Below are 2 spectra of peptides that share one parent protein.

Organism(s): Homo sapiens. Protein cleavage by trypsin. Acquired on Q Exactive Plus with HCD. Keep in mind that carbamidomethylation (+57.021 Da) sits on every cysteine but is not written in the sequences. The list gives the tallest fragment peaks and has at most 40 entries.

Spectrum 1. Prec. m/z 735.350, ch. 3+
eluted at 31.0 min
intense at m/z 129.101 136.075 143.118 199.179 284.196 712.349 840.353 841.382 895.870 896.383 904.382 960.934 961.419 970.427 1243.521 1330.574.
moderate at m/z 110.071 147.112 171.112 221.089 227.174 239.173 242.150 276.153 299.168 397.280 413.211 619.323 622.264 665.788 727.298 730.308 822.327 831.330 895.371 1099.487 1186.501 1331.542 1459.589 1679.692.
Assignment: GLILQGYESGSEEEGEIHEK 99%
Assignments:
284.20,b3+
895.87,y16-NH3++
840.35,y15++
143.12,a2+
1330.57,y12+
904.38,y16++
960.93,y17++
199.18,int(LI-CO)
712.35,y6+
1243.52,y11+
970.43,y8+
136.08,imm. Y
129.10,y1-H2O+
171.11,b2+
895.37,y16-H2O++
110.07,imm. H
147.11,y1+
227.17,int(LI)
242.15,int(LQ)
1186.50,y10+
413.21,y3+
1679.69,y15+
622.26,y11++
730.31,y13++
276.15,y2+
1459.59,y13+
665.79,y12++
1099.49,y9+
397.28,b4+
831.33,y15-H2O++
221.09,int(GY)
299.17,int(LQG)

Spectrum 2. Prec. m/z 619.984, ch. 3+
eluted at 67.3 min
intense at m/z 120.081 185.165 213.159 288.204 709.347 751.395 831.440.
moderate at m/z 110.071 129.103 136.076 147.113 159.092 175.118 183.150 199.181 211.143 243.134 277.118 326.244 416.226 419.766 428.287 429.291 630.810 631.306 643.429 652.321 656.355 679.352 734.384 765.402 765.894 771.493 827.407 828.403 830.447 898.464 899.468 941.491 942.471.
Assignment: QHLCLVFEPLSMN[Deamidated]LR 98%
Assignments:
120.08,imm. F
288.20,y2+
831.44,y7+
213.16,int(LV)
751.40,b6+
185.17,int(LV-CO)
734.38,y6+
652.32,b5+
416.23,y7++
110.07,imm. H
183.15,int(PL-CO)
277.12,int(FE)
175.12,y1+
942.47,y8-H2O+
211.14,int(PL)
898.46,b7+

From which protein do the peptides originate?
Serine/threonine-protein kinase PRP4 homolog (PRP4K, Q13523).

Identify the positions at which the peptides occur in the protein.
GLILQGYESGSEEEGEIHEK (134-153), QHLCLVFEPLSMNLR (761-775).

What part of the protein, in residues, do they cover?
The sequence coverage is 35 of 1007 residues, equal to 3%.